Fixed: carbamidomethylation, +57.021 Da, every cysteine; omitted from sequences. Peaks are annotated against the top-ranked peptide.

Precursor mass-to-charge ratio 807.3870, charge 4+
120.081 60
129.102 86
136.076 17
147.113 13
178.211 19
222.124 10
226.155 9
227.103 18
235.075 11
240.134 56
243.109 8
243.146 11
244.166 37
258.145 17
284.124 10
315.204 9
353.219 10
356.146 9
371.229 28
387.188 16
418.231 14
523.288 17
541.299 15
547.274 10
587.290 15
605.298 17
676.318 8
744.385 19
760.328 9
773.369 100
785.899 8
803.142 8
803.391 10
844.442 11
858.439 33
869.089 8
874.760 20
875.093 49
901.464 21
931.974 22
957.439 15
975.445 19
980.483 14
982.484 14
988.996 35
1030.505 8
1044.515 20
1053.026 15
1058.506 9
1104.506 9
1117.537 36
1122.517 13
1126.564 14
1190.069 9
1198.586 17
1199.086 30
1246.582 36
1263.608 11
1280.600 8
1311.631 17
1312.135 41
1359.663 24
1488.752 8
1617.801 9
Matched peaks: {"120.081": "immonium F", "129.102": "y1-H2O", "147.113": "y1", "226.155": "y2-H2O", "227.103": "int(PE)", "235.075": "int(SM[Oxidation])", "240.134": "b2-H2O", "243.109": "int(QN)", "244.166": "y2", "258.145": "b2", "284.124": "int(PEG)", "353.219": "b3-H2O", "356.146": "int(PEE)", "371.229": "b3", "387.188": "y7^2+", "418.231": "y4", "541.299": "b5-CH4SO", "547.274": "y5", "587.290": "b5-H2O", "605.298": "b5", "676.318": "y6", "744.385": "y13^2+", "773.369": "y7", "803.142": "p-NH3^4+", "803.391": "p-NH3^4+ isotope", "858.439": "y15^2+", "874.760": "y23^3+", "875.093": "y23^3+ isotope", "901.464": "y8", "931.974": "y16^2+", "957.439": "b9-H2O", "975.445": "b9", "980.483": "y17-NH3^2+", "982.484": "b17-NH3^2+", "988.996": "y17^2+", "1030.505": "y9", "1044.515": "y18-NH3^2+", "1053.026": "y18^2+", "1058.506": "b10-CH4SO", "1104.506": "b10-H2O", "1117.537": "y10", "1122.517": "b10", "1126.564": "y19^2+", "1190.069": "y21-NH3^2+", "1198.586": "y21^2+", "1199.086": "y21^2+ isotope", "1246.582": "y11", "1311.631": "y23^2+", "1312.135": "y23^2+ isotope", "1359.663": "y12"}
First choice: EKISM[Oxidation]PEGSFQNFVEKIESEKPEESSPK (90%)
PTMs: oxidation on M5

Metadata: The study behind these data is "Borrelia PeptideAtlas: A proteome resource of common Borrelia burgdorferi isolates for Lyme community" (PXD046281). Biological source: Borreliella burgdorferi. The sample: run type: fraction series; strain: B31-5A4; extract: total proteome, high pH reversed-phase fractionation; fraction: fraction 1.